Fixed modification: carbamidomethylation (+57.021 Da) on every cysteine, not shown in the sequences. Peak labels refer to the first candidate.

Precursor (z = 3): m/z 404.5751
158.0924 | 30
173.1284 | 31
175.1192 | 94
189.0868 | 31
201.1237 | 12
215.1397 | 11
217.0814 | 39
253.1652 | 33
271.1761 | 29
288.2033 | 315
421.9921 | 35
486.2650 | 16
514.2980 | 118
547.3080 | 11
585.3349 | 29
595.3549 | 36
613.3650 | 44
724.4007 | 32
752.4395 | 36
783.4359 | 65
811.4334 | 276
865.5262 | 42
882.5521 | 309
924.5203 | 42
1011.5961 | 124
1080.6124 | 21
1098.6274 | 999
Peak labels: {"y1": 175.1192, "y2": 288.2033, "y4": 514.2980, "y5": 613.3650, "y7": 882.5521, "y8": 1011.5961, "y9": 1098.6274, "b2": 201.1237, "b8": 924.5203, "y1-NH3": 158.0924, "y2-NH3": 271.1761, "y5-H2O": 595.3549, "y6-NH3": 752.4395, "y7-NH3": 865.5262, "y9-H2O": 1080.6124, "a2": 173.1284, "int. SE-CO": 189.0868, "int. SE": 217.0814, "int. SELR": 486.2650}
Possible peptides:
1) ISELRVPEIR [near certain]
Modified residues: none
Formula: C53H94N16O16
Precursor mass error: +0.1 ppm
Bond coverage: 7 of 9
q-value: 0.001
Protein match: Inter-alpha-trypsin inhibitor heavy chain H4-like isoform X1 (LOC113492781, A0A7E5VDC6)
Measured neutral mass: 1210.703 Da
Stretches of unproven order: L4-R5, P7-E8

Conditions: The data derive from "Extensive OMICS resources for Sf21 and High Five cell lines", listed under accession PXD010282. Species listed for the study: Spodoptera frugiperda and Trichoplusia ni. Recorded for this sample: strain: High Five; material: cells; extract: tryptic peptides, high pH reversed-phase prefractionated; method: MaxQuant Andromeda peak list, HCD FTMS. The proteins had been digested by trypsin. Peaks come from MaxQuant's processed lists, in which most multiply charged fragments are given as 1+.